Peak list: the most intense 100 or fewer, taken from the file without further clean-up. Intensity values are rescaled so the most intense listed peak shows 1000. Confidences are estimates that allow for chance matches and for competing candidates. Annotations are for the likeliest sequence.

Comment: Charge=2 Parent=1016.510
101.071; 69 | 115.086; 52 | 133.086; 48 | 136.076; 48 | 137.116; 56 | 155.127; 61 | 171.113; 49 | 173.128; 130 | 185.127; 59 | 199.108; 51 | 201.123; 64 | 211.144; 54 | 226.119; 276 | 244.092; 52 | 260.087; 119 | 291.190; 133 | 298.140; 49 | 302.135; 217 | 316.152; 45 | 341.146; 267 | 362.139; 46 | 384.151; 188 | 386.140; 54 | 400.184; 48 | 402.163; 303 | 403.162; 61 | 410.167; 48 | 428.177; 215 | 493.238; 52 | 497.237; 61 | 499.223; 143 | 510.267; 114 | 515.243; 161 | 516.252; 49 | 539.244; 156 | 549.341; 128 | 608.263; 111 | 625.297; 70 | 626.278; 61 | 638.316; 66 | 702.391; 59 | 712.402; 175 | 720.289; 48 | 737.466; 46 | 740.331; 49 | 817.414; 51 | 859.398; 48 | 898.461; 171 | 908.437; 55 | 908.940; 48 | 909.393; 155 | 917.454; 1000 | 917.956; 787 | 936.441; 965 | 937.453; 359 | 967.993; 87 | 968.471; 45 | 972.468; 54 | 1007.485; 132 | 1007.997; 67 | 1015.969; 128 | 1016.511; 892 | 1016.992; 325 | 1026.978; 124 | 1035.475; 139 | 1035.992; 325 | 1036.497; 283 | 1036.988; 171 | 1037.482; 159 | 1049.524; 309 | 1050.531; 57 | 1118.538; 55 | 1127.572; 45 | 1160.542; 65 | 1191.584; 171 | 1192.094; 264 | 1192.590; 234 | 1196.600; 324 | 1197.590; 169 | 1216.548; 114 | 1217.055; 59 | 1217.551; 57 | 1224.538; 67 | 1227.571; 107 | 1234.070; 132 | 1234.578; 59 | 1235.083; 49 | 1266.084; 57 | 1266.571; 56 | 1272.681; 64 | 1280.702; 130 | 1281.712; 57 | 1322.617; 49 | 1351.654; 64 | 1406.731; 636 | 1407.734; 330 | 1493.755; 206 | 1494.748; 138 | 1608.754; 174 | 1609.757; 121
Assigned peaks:
510.267 → y4
625.297 → y5
740.331 → y6
936.441 → y8
1049.524 → y9
1196.600 → y10
1406.731 → y12
1493.755 → y13
917.454 → y16 2+
199.108 → b2
539.244 → b5
626.278 → b6
493.238 → y4-NH3
908.437 → y16-H2O 2+
608.263 → b6-H2O
171.113 → a2
1007.485 → precursor-H2O 2+
1016.511 → precursor 2+
341.146 → int PQD
428.177 → int PQDS
638.316 → int PQDSPI
101.071 → imm(Q)
908.940 → y16-H2O 2+ M+1
917.956 → y16 2+ M+1
937.453 → y8 M+1
1050.531 → y9 M+1
1407.734 → y12 M+1
1494.748 → y13 M+1
Candidate peptides:
1) PTPQDSPIFLPVDDTSFR, probability 0.99
PTMs: none
Calculated monoisotopic mass: 2030.9949 Da
Explained intensity: 49%
Bonds covered: 9 of 17
Observed mass: 2031.005 Da
Order not shown by the fragments: P1-T2, P3-D5, P7-I8, P11-V12, T15-R18

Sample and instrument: The sample under study is from Homo sapiens. Digestion enzyme: trypsin. Fragmentation was done with HCD.